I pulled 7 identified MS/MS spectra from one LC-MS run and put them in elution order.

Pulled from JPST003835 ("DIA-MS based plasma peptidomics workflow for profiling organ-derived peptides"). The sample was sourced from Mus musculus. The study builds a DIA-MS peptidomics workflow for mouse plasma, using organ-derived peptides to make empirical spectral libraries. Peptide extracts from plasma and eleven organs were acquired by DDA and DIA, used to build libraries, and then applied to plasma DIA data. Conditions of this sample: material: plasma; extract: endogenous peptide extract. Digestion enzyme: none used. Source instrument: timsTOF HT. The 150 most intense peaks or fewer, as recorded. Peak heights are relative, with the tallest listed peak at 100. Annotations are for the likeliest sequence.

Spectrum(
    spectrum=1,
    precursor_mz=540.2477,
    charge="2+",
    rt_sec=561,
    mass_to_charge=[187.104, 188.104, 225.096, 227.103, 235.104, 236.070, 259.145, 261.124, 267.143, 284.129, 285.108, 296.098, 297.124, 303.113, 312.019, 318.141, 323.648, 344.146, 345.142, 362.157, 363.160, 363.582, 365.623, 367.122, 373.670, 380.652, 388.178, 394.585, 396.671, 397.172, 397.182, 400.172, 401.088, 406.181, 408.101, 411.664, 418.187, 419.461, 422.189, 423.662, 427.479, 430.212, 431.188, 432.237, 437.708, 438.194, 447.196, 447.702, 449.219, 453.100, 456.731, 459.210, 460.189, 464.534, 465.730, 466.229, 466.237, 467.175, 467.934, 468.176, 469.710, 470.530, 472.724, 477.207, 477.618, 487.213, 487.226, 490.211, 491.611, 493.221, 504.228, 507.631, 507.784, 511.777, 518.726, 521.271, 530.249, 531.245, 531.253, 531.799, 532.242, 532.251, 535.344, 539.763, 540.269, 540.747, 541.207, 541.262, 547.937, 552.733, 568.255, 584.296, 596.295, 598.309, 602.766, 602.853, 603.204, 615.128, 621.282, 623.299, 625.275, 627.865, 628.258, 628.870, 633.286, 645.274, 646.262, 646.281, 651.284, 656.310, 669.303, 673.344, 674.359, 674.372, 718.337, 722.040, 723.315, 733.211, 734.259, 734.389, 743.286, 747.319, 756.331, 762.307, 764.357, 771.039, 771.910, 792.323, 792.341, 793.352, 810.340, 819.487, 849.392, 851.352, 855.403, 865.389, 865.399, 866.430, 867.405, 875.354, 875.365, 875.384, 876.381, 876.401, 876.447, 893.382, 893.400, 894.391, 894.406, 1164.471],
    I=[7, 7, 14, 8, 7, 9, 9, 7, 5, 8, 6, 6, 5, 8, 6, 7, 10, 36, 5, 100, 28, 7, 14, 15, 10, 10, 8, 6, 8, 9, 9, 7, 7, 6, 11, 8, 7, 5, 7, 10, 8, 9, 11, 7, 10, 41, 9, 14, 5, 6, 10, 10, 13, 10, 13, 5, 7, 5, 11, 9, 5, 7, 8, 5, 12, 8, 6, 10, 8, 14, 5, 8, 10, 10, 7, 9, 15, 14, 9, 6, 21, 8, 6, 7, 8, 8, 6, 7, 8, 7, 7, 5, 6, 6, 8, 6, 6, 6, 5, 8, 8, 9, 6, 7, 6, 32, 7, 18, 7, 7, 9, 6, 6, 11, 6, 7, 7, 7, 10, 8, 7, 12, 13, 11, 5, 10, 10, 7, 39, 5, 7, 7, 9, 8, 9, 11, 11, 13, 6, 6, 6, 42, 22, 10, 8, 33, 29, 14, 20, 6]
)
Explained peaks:
187.104	y2 +PA
621.282	y6
718.337	y7 +P
855.403	y8 +H
225.096	b2 +SH
362.157	b3 +H
459.210	b4 +P
530.249	b5 +A
645.274	b6 +D
792.341	b7 +F
396.671	b7(2+)
893.382	b8 +T
447.196	b8(2+)
532.242	y5-H2O
344.146	b3-H2O
875.384	b8-H2O
438.194	b8-H2O(2+)
865.399	a8
531.245	precursor-H2O(2+)
363.160	b3 13C
531.253	b5 13C
646.281	b6 13C
876.381	b8-H2O 13C
894.391	b8 13C
Proposed peptide: SHHPADFTPA (prob. 99%)
Intensity explained: 34% | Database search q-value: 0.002 | Observed mass: 1078.481 Da | Residues the ladder does not order: S1-H2, P9-A10

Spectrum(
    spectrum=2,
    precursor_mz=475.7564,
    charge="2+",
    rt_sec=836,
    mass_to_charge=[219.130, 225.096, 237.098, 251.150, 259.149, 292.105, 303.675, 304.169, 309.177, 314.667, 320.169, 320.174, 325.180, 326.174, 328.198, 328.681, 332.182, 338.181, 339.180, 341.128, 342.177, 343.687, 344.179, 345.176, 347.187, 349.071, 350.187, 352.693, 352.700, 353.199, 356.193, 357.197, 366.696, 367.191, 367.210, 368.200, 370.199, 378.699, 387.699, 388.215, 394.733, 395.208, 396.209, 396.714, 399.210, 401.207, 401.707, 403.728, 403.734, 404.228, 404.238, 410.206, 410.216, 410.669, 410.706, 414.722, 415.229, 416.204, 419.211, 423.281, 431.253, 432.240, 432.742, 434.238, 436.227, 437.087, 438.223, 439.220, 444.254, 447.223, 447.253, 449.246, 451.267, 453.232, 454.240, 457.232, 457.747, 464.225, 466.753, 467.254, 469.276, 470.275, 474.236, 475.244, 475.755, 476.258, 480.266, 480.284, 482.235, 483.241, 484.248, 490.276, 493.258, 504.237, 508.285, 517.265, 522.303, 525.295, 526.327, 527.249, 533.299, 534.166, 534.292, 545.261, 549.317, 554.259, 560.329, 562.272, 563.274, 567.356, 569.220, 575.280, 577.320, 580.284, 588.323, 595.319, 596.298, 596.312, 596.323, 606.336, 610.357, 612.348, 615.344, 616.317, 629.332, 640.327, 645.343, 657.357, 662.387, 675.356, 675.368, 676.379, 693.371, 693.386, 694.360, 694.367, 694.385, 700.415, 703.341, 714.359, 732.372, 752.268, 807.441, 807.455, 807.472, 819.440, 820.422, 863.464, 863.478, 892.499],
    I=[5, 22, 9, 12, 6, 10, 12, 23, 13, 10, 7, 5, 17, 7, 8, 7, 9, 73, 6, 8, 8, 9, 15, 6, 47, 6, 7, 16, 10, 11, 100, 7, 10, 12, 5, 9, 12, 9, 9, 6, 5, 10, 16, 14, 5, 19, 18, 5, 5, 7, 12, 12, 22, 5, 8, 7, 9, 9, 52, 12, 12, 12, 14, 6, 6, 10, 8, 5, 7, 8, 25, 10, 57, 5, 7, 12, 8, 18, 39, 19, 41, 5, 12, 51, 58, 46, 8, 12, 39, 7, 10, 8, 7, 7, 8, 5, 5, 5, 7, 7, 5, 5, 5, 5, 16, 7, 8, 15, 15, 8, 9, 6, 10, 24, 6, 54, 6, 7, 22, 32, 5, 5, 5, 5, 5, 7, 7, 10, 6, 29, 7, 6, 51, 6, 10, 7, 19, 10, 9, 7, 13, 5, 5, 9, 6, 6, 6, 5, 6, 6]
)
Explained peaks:
356.193	y3 +HSL
469.276	y4 +L
606.336	y5 +H
303.675	y5(2+)
693.371	y6 +S
347.187	y6(2+)
403.728	y7(2+) +L
863.478	y8 +G
432.240	y8(2+)
345.176	b4
482.235	b5 +H
595.319	b6 +L
732.372	b7 +H
366.696	b7(2+)
410.206	b8(2+) +S
338.181	y3-H2O
451.267	y4-H2O
588.323	y5-H2O
675.356	y6-H2O
464.225	b5-H2O
401.207	b8-H2O(2+)
454.240	a5
466.753	precursor-H2O(2+)
475.755	precursor(2+)
225.096	int(SH)
251.150	int(HL)
475.244	int(SHLH)
357.197	y3 13C
401.707	b8-H2O(2+) 13C
410.706	b8(2+) 13C
467.254	precursor-H2O(2+) 13C
470.275	y4 13C
476.258	precursor(2+) 13C
483.241	b5 13C
596.323	b6 13C
Proposed peptide: SGLSHLHSL (prob. 99%)
Intensity explained: 48% | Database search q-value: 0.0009 | Species: Mus musculus | Observed mass: 949.498 Da | Residues the ladder does not order: none

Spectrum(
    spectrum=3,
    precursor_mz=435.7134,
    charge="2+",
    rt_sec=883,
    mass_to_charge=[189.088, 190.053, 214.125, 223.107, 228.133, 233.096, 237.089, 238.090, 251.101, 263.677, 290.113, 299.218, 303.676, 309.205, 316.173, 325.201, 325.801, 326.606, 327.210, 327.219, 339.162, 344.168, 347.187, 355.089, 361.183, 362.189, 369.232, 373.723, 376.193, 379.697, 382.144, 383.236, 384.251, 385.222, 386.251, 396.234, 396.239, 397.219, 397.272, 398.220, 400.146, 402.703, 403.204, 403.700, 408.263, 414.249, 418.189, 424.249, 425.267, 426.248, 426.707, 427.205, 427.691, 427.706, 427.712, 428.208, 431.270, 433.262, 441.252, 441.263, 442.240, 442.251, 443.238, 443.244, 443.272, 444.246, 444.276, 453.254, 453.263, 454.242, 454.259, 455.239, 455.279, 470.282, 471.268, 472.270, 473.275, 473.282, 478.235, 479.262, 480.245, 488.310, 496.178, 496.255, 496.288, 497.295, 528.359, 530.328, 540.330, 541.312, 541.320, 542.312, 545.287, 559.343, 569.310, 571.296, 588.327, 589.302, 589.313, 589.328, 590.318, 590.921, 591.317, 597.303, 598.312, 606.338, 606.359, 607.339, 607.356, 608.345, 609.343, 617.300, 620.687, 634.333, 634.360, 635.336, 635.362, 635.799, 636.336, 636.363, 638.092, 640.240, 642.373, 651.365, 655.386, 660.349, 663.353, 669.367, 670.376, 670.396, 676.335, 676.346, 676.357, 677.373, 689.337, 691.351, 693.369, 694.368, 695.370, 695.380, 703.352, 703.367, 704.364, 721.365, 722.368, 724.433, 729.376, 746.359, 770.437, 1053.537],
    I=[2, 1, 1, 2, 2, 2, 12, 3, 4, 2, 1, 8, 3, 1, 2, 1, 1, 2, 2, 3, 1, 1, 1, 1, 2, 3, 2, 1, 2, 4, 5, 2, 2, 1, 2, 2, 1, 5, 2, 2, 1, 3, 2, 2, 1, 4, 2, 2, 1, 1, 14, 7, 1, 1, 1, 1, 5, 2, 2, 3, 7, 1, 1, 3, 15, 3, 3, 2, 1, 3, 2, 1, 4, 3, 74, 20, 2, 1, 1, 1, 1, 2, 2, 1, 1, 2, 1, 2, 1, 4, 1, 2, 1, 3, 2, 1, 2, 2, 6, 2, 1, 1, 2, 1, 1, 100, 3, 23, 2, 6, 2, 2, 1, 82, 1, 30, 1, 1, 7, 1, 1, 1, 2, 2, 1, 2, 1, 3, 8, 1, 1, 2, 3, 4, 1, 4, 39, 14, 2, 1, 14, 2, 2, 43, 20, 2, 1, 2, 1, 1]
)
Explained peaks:
237.089	y2 +SM
400.146	y3 +Y
214.125	b2 +RG
327.210	b3 +L
414.249	b4 +S
471.268	b5 +G
634.333	b6 +Y
721.365	b7 +S
361.183	b7(2+)
382.144	y3-H2O
309.205	b3-H2O
396.234	b4-H2O
397.219	b4-NH3
453.254	b5-H2O
454.242	b5-NH3
617.300	b6-NH3
703.352	b7-H2O
299.218	a3
386.251	a4
443.272	a5
606.338	a6
693.369	a7
426.707	precursor-H2O(2+)
223.107	int(YS-CO)
251.101	int(YS)
238.090	y2 13C
398.220	b4-NH3 13C
427.205	precursor-H2O(2+) 13C
427.706	precursor-H2O(2+) 13C2
444.276	a5 13C
472.270	b5 13C
473.275	b5 13C2
607.339	a6 13C
608.345	a6 13C2
609.343	a6 13C3
635.336	b6 13C
636.336	b6 13C2
694.368	a7 13C
695.370	a7 13C2
722.368	b7 13C
Proposed peptide: RGLSGYSM (prob. 90%); else RSINYSM (prob. 5%)
Intensity explained: 74% | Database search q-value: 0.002 | Species: Mus musculus | Observed mass: 869.412 Da | Residues the ladder does not order: R1-G2

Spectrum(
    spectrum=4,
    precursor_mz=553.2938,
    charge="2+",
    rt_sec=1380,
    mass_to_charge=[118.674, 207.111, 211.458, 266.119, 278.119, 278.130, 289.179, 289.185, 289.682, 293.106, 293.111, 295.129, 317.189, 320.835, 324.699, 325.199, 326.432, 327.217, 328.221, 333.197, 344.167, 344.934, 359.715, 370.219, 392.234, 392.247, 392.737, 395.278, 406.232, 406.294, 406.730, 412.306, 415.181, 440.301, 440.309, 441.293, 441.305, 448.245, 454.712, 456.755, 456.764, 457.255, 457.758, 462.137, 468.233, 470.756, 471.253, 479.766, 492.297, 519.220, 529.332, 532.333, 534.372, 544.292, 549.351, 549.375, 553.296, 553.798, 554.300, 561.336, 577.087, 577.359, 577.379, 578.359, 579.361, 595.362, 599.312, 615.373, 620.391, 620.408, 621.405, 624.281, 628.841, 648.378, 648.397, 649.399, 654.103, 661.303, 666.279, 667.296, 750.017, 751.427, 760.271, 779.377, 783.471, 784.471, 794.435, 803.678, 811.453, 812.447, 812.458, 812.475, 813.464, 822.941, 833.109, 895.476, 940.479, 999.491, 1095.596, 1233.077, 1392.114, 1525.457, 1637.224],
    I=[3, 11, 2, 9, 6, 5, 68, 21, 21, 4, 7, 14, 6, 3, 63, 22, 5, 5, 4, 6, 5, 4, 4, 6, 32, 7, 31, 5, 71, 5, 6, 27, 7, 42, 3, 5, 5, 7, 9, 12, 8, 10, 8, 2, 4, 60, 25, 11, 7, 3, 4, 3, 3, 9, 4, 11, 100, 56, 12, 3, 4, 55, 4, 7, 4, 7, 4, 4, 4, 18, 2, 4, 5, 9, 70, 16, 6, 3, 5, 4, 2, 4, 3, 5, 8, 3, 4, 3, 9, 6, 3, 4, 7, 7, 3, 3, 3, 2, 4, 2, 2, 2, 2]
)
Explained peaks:
295.129	y2 +EF
666.279	y5 +HAY
779.377	y6 +I
327.217	b3 +RGL
440.301	b4 +I
577.359	b5 +H
289.179	b5(2+)
648.397	b6 +A
324.699	b6(2+)
811.453	b7 +Y
406.232	b7(2+)
470.756	b8(2+) +E
794.435	b7-NH3
412.306	a4
544.292	precursor-H2O(2+)
553.296	precursor(2+)
289.682	b5(2+) 13C
325.199	b6(2+) 13C
406.730	b7(2+) 13C
441.305	b4 13C
471.253	b8(2+) 13C
553.798	precursor(2+) 13C
554.300	precursor(2+) 13C2
578.359	b5 13C
579.361	b5 13C2
649.399	b6 13C
812.458	b7 13C
Proposed peptide: RGLIHAYEF (prob. 99%)
Intensity explained: 63% | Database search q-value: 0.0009 | Species: Mus musculus | Observed mass: 1104.573 Da | Residues the ladder does not order: R1-L3

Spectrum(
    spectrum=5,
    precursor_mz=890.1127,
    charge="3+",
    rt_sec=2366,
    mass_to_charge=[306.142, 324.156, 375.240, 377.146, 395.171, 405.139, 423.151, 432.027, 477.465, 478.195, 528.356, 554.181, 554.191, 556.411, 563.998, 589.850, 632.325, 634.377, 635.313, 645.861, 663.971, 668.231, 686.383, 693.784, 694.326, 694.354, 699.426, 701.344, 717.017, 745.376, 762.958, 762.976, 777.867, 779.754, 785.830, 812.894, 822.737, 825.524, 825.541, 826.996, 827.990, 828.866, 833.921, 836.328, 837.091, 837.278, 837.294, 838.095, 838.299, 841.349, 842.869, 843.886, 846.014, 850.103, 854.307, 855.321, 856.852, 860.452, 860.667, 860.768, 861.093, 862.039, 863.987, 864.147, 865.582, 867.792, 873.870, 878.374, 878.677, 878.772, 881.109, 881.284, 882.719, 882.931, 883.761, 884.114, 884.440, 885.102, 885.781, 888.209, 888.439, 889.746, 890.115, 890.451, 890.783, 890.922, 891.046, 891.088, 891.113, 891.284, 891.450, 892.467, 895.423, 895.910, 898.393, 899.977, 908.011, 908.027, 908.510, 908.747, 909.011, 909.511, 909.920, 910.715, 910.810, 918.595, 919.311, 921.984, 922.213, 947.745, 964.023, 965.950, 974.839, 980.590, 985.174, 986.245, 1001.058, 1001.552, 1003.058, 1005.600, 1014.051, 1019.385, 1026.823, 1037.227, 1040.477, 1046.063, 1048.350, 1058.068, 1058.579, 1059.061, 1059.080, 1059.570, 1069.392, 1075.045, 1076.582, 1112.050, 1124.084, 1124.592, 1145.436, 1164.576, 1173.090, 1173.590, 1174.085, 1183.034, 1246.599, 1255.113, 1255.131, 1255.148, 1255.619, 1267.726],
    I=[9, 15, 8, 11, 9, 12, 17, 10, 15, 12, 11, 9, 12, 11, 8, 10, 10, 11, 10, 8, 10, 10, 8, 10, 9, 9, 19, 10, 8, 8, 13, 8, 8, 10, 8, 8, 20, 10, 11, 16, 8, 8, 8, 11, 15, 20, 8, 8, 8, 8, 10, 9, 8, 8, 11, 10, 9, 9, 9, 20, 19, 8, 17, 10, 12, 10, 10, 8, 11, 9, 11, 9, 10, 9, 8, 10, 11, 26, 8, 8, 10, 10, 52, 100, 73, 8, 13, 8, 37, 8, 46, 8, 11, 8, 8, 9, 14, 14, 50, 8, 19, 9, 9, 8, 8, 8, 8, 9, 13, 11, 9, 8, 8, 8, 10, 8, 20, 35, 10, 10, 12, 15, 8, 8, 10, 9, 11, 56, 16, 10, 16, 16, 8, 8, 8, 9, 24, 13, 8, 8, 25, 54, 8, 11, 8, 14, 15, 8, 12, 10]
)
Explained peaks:
324.156	y3 +YAA
1267.726	y12
634.377	y12(2+)
908.011	y16(2+)
1001.058	y17(2+) +W
1058.068	y18(2+) +N
423.151	b4
554.191	b5 +M
668.231	b6 +N
854.307	b7 +W
1145.436	b9 +YQ
1173.090	b20(2+)
306.142	y3-H2O
405.139	b4-H2O
837.278	b7-NH3
1164.576	b20-NH3(2+)
884.114	precursor-H2O(3+)
890.115	precursor(3+)
890.451	precursor(3+) 13C
890.783	precursor(3+) 13C2
1001.552	y17(2+) 13C
1173.590	b20(2+) 13C
1174.085	b20(2+) 13C2
Proposed peptide: GDSYMNWYQQKPGQPPKLLIYAA (prob. 90%)
Intensity explained: 29% | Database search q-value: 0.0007 | Observed mass: 2667.316 Da | Residues the ladder does not order: G1-Y4, Y8-Q9, Q10-K11, P12-I20, Y21-A23

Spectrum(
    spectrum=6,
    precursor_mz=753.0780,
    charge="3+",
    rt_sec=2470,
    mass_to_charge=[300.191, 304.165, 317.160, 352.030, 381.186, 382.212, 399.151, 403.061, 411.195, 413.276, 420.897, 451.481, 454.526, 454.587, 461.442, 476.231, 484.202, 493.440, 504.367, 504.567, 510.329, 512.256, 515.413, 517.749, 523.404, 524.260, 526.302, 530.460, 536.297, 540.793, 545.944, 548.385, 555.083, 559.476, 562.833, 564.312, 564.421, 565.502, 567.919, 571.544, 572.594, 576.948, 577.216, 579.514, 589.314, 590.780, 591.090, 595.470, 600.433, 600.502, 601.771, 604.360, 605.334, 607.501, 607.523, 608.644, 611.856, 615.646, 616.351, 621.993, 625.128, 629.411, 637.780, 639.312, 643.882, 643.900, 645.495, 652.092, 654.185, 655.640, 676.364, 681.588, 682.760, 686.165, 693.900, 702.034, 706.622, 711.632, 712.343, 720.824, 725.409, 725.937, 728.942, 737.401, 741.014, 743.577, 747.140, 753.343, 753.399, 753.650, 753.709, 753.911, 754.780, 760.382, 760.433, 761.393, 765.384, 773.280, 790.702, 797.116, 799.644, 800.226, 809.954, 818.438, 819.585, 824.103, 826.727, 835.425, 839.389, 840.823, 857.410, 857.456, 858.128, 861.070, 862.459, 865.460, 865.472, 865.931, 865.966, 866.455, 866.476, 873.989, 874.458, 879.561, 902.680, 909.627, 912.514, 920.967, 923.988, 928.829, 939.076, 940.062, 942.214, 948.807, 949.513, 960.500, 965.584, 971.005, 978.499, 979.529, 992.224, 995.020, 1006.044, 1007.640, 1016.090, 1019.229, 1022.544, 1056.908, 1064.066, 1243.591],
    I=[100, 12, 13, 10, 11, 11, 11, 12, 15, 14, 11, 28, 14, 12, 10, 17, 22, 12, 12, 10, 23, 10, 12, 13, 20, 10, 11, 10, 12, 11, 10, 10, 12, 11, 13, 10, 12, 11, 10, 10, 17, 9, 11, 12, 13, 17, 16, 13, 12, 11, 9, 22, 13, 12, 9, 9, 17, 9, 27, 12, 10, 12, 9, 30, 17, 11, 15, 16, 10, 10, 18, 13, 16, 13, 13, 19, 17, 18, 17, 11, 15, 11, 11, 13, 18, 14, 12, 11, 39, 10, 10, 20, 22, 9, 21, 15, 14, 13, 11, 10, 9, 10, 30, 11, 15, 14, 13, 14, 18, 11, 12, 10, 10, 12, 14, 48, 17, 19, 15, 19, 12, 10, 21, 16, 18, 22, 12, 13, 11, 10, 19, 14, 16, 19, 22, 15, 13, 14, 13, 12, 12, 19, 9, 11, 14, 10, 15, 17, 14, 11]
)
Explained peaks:
300.191	y3 +PAL
413.276	y4 +L
510.329	y5 +P
879.561	y8 +QKL
1007.640	y9 +Q
809.954	y15(2+)
873.989	y16(2+) +Q
639.312	b6
835.425	b8 +PV
874.458	b16(2+)
979.529	b18(2+) +PL
865.472	y16-NH3(2+)
1006.044	y19-H2O(2+)
865.460	b16-H2O(2+)
865.931	b16-NH3(2+)
971.005	b18-NH3(2+)
865.966	y16-NH3(2+) 13C
866.476	y16-NH3(2+) 13C2
Proposed peptide: DLPGQQPVSEQAQQKLPLPAL (prob. 90%)
Intensity explained: 19% | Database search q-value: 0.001 | Species: Mus musculus | Observed mass: 2256.212 Da | Residues the ladder does not order: D1-Q5, P7-V8, S9-A12, Q14-L16, P19-L21

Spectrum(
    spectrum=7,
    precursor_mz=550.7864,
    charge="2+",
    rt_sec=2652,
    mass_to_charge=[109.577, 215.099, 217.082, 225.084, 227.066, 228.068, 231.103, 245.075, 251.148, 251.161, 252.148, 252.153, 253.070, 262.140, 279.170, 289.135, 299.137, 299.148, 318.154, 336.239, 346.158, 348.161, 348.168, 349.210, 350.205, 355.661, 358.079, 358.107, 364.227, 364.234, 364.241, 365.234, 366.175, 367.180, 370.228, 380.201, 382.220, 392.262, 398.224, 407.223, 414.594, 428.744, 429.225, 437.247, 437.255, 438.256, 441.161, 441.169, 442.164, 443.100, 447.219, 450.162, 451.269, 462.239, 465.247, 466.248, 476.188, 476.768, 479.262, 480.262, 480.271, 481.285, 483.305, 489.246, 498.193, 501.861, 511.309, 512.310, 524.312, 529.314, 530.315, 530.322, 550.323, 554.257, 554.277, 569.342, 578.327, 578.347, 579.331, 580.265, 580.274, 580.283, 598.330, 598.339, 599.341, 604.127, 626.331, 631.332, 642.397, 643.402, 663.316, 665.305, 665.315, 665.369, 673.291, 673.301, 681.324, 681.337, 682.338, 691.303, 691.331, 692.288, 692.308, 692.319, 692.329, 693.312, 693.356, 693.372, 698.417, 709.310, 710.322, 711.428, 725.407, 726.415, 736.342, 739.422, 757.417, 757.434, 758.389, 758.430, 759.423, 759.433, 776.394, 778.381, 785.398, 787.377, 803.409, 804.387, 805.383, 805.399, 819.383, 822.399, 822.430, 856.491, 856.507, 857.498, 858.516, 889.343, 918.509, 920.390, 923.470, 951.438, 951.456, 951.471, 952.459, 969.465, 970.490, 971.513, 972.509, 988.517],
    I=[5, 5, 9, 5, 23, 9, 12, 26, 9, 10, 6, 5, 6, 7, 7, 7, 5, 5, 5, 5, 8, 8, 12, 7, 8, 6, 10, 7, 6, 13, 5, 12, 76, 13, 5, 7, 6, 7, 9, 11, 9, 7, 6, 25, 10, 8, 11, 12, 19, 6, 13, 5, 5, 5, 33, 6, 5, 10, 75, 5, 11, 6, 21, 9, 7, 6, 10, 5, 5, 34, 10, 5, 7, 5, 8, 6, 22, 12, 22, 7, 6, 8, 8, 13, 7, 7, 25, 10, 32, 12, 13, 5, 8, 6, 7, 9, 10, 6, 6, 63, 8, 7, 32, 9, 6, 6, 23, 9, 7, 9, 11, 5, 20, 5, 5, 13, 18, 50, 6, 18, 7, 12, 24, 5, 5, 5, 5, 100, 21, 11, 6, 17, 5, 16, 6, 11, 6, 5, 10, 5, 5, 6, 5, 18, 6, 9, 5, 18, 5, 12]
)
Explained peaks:
279.170	y2 +FL
529.314	y4 +HL
642.397	y5 +L
757.417	y6 +D
856.491	y7 +V
428.744	y7(2+)
971.513	y8 +D
245.075	b2 +ED
709.310	b6
822.399	b7 +L
969.465	b8 +F
739.422	y6-H2O
227.066	b2-H2O
441.161	b4-H2O
554.257	b5-H2O
691.303	b6-H2O
346.158	b6-H2O(2+)
804.387	b7-H2O
951.471	b8-H2O
217.082	a2
364.234	int(LHL)
366.175	int(DLH)
465.247	int(VDLH)
479.262	int(DLHL)
228.068	b2-H2O 13C
367.180	int(DLH) 13C
466.248	int(VDLH) 13C
480.262	int(DLHL) 13C
530.315	y4 13C
530.322	y4 13C
643.402	y5 13C
692.308	b6-H2O 13C
693.312	b6-H2O 13C2
805.383	b7-H2O 13C
857.498	y7 13C
972.509	y8 13C
Proposed peptide: EDVDLHLFL (prob. 99%)
Intensity explained: 43% | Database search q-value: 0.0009 | Species: Mus musculus | Observed mass: 1099.558 Da | Residues the ladder does not order: none